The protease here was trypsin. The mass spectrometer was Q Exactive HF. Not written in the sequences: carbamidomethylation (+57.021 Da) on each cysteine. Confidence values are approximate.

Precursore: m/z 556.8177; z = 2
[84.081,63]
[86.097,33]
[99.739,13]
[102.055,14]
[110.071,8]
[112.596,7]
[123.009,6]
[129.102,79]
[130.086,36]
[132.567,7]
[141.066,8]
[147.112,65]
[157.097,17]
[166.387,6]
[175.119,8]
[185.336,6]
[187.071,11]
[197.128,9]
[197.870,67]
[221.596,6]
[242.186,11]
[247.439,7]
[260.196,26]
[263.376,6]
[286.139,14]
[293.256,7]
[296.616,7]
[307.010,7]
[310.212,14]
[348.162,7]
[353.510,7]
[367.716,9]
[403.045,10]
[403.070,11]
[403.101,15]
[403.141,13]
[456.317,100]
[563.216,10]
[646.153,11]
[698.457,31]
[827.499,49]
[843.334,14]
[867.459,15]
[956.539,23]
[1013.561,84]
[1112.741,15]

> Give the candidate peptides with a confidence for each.
VGEENKPVLK (99%)

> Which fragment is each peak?
84.081 imm K-NH3; 86.097 imm L/I; 102.055 imm E; 129.102 a2; 130.086 y1-NH3; 147.112 y1; 157.097 b2; 187.071 internal-GE; 197.128 internal-PV; 242.186 y2-H2O; 260.196 y2; 286.139 b3; 310.212 internal-PVL; 456.317 y4; 698.457 y6; 827.499 y7; 956.539 y8; 1013.561 y9

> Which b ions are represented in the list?
b2 and b3.

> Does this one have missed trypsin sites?
Missed cleavages: none.